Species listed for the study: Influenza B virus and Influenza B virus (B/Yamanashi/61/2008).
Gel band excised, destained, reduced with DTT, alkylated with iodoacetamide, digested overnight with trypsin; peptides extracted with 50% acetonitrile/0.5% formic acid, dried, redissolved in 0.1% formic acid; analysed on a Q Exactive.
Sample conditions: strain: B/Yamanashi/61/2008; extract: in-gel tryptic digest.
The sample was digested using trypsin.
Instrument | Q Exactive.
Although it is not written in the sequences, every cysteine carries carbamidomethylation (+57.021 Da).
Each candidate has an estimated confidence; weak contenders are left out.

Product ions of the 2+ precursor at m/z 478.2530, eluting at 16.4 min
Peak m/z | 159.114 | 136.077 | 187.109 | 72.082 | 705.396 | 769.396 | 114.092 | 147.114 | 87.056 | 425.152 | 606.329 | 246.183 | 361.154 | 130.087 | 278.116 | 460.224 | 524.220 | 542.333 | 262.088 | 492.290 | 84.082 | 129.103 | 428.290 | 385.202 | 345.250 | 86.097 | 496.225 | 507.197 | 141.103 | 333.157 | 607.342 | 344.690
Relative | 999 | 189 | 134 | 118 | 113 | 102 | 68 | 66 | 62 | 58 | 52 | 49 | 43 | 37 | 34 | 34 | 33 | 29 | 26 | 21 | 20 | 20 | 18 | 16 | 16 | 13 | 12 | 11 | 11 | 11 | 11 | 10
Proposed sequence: SVYNM[+15.9949]VVK
Reliability: very strong
Runners-up: none
Formula: C42H70N10O13S | Calculated mass: 954.4845 Da | Error: +7.3 ppm | Share of listed intensity explained: 94% | Protein's organism: Influenza B | Precursor neutral mass: 954.491 Da | Residues whose order the peaks leave open: S1-V2
Annotated peaks: y1 (147.11), y2 (246.18), y3 (345.25), y4 (492.29), y5 (606.33), y6 (769.40), y6++ (385.20), b2 (187.11), y1-H2O (129.10), y1-NH3 (130.09), y4-CH4SO (428.29), y5-CH4SO (542.33), y6-CH4SO (705.40), a2 (159.11), int NM[+15.9949] (262.09), int YN (278.12), int NM[+15.9949]V (361.15), int YNM[+15.9949] (425.15), int NM[+15.9949]VV (460.22), int VYNM[+15.9949] (524.22), Imm-V (72.08), Imm-K-NH3 (84.08), Imm-N (87.06), Imm-Y (136.08)